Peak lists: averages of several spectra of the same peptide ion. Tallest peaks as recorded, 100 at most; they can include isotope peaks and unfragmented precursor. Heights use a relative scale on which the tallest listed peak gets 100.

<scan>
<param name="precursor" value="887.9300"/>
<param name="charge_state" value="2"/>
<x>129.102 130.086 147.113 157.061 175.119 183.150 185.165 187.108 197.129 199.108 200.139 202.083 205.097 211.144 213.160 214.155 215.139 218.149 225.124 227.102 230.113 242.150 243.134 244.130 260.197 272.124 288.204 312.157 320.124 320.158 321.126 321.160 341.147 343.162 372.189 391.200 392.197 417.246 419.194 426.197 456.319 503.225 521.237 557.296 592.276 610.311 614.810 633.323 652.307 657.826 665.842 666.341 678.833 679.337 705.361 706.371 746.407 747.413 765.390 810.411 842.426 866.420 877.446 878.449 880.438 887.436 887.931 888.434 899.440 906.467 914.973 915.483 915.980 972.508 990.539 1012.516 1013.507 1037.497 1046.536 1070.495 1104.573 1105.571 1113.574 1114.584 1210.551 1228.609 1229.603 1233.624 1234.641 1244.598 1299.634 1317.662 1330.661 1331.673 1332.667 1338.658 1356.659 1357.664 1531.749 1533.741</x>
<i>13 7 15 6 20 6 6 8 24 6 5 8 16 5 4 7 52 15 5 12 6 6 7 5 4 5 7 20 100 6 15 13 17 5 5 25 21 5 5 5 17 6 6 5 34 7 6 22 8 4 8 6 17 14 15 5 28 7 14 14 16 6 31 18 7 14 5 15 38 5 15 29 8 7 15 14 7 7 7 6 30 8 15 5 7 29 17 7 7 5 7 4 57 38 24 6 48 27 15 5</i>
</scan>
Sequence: EISN(deam)PENLMLSEELR (confidence 0.99)
Chemical formula: C74H123N19O29S
Calculated monoisotopic mass: 1773.8455 Da
Protein: ECF RNA polymerase sigma-E factor (rpoE, P0AGB6)
Position in protein: 114-128
Order taken from the database: E1-I2, S3-N4, S11-E12
Assignments: 1330.661: y11; 215.139: a2; 1331.673: y11 13C; 877.446: y7; 1104.573: y9; 746.407: y6; 1332.667: y11 13C2; 633.323: y5; 175.119: y1; 312.157: b3-H2O; 878.449: y7 13C; 341.147: internal-PEN; 990.539: y8; 1105.571: y9 13C; 665.842: y11++; 1233.624: y10; 288.204: y2; 243.134: b2; 1234.641: y10 13C; 747.413: y6 13C; 666.341: y11++ 13C; 417.246: y3; 225.124: b2-H2O; 887.931: p++

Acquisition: The sample derives from Escherichia coli. For these spectra the fragmentation method was HCD.